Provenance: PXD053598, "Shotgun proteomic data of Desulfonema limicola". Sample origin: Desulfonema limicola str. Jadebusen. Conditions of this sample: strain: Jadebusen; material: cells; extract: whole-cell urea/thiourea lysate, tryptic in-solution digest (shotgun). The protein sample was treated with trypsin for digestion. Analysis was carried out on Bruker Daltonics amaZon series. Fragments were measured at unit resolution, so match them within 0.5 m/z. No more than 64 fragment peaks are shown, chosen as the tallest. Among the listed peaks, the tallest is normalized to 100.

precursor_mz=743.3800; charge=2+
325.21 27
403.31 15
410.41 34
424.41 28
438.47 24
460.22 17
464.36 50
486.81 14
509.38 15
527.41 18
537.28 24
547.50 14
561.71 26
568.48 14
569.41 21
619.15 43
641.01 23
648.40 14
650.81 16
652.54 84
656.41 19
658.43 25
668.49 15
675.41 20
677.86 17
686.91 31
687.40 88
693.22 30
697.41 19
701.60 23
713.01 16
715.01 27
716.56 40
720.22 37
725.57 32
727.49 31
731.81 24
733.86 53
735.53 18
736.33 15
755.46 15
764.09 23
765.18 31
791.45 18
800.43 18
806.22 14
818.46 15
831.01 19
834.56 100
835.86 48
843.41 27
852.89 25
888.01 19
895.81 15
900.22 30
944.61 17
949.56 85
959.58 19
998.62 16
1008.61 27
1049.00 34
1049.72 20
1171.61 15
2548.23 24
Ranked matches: {"IPNLVDWSTGEVR": 0.99}
Elemental formula: C66H104N18O21
Monoisotopic mass: 1484.7623 Da
Mass error: -11.4 ppm
Cleavages seen: 9 of 12
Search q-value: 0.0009
Protein match: DUF35 (dnl_23970, A0A975B764)
Protein positions: 11-23
Protein's organism: Desulfonema limicola
Measured neutral mass: 1484.745 Da
Order taken from the database: P2-N3, E11-R13
Assignments: 325.21: b3; 403.31: y3; 410.41: a4; 438.47: b4; 460.22: y4; 509.38: a5; 537.28: b5; 561.71: y5; 648.40: y6; 652.54: b6; 686.91: y12(2+); 834.56: y7; 949.56: y8; 998.62: a9; 1008.61: b9-18; 1049.00: y9